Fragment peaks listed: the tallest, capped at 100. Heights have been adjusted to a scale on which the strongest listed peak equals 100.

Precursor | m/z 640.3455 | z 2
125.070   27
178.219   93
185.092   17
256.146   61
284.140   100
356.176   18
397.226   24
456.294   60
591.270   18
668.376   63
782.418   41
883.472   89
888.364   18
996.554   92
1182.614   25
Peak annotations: 456.294 = y4, 668.376 = y6 +PD, 782.418 = y7 +N, 883.472 = y8 +T, 996.554 = y9 +I, 284.140 = b2 +PW, 397.226 = b3 +I, 256.146 = a2
Best candidate: PWITNPDLPAR
Match probability: 0.99
Close rivals: nothing close
Elemental formula: C59H90N16O16
Theoretical neutral mass: 1278.6721 Da
Mass error: +3.4 ppm
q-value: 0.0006

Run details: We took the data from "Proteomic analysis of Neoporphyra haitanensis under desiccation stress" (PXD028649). Organism: Pyropia haitanensis. The sample: material: thalli; treatment: hydrated (control). Digestion protease: trypsin. These are HCD spectra acquired on Orbitrap Fusion Lumos.